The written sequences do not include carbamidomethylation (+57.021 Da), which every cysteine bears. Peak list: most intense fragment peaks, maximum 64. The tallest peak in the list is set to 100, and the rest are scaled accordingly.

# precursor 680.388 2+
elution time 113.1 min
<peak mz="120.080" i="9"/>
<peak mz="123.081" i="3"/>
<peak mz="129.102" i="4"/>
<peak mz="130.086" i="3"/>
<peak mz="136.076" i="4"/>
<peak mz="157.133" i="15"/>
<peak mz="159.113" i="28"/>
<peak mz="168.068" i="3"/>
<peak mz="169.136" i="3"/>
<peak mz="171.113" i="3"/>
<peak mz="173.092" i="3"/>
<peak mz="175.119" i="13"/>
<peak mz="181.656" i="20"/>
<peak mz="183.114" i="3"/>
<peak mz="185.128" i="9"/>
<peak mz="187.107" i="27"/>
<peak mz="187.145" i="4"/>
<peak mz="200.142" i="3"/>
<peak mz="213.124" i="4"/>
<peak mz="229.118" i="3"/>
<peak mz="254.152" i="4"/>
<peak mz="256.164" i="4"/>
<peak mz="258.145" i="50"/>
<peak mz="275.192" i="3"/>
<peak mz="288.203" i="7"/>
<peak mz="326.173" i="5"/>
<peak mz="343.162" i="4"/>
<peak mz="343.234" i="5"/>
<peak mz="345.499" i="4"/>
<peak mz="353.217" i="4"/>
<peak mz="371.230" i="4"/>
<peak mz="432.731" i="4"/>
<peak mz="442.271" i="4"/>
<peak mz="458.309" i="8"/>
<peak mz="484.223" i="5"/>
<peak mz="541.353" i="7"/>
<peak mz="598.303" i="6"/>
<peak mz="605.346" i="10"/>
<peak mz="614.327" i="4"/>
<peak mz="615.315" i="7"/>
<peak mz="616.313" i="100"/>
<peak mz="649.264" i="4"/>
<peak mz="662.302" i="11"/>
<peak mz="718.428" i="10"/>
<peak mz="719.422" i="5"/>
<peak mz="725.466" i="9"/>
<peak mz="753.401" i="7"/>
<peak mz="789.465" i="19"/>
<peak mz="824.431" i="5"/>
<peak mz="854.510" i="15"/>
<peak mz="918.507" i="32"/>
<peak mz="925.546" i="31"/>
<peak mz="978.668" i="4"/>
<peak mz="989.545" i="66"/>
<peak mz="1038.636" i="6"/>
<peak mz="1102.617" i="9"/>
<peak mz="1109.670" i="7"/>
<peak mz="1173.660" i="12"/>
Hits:
* SVAIAEALM[Oxidation]GLLR	firm
Molecular formula: C59H106N16O18S
Theoretical neutral mass: 1358.7592 Da
Matched intensity: 59%
Backbone bonds with an ion: 10 of 12
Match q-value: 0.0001
Protein: Nucleotide-binding protein Rv1421 (Rv1421, P9WFQ3)
Taxon: Mycobacterium tuberculosis
Residues whose order the peaks leave open: S1-V2, G10-L11
Ions assigned:
<peak mz="120.080" i="9"/> (?)
<peak mz="123.081" i="3"/> (?)
<peak mz="129.102" i="4"/> (?)
<peak mz="130.086" i="3"/> (?)
<peak mz="136.076" i="4"/> (?)
<peak mz="157.133" i="15"/> (int(AI-CO))
<peak mz="159.113" i="28"/> (a2)
<peak mz="168.068" i="3"/> (?)
<peak mz="169.136" i="3"/> (?)
<peak mz="171.113" i="3"/> (int(VA))
<peak mz="173.092" i="3"/> (?)
<peak mz="175.119" i="13"/> (y1)
<peak mz="181.656" i="20"/> (?)
<peak mz="183.114" i="3"/> (?)
<peak mz="185.128" i="9"/> (int(AI))
<peak mz="187.107" i="27"/> (b2)
<peak mz="187.145" i="4"/> (?)
<peak mz="200.142" i="3"/> (?)
<peak mz="213.124" i="4"/> (?)
<peak mz="229.118" i="3"/> (?)
<peak mz="254.152" i="4"/> (?)
<peak mz="256.164" i="4"/> (int(AIA))
<peak mz="258.145" i="50"/> (b3)
<peak mz="275.192" i="3"/> (?)
<peak mz="288.203" i="7"/> (y2)
<peak mz="326.173" i="5"/> (?)
<peak mz="343.162" i="4"/> (?)
<peak mz="343.234" i="5"/> (a4)
<peak mz="345.499" i="4"/> (?)
<peak mz="353.217" i="4"/> (b4-H2O)
<peak mz="371.230" i="4"/> (b4)
<peak mz="432.731" i="4"/> (?)
<peak mz="442.271" i="4"/> (?)
<peak mz="458.309" i="8"/> (y4)
<peak mz="484.223" i="5"/> (?)
<peak mz="541.353" i="7"/> (?)
<peak mz="598.303" i="6"/> (?)
<peak mz="605.346" i="10"/> (y5)
<peak mz="614.327" i="4"/> (?)
<peak mz="615.315" i="7"/> (?)
<peak mz="616.313" i="100"/> (?)
<peak mz="649.264" i="4"/> (?)
<peak mz="662.302" i="11"/> (?)
<peak mz="718.428" i="10"/> (y6)
<peak mz="719.422" i="5"/> (?)
<peak mz="725.466" i="9"/> (y7-CH4SO)
<peak mz="753.401" i="7"/> (?)
<peak mz="789.465" i="19"/> (y7)
<peak mz="824.431" i="5"/> (?)
<peak mz="854.510" i="15"/> (y8-CH4SO)
<peak mz="918.507" i="32"/> (y8)
<peak mz="925.546" i="31"/> (y9-CH4SO)
<peak mz="978.668" i="4"/> (?)
<peak mz="989.545" i="66"/> (y9)
<peak mz="1038.636" i="6"/> (y10-CH4SO)
<peak mz="1102.617" i="9"/> (?)
<peak mz="1109.670" i="7"/> (y11-CH4SO)
<peak mz="1173.660" i="12"/> (y11)

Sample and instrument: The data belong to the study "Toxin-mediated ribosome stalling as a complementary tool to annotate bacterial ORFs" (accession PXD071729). The origin of the sample is Mycobacterium tuberculosis H37Rv. The enzyme used for digestion was trypsin. Acquired on Orbitrap Eclipse.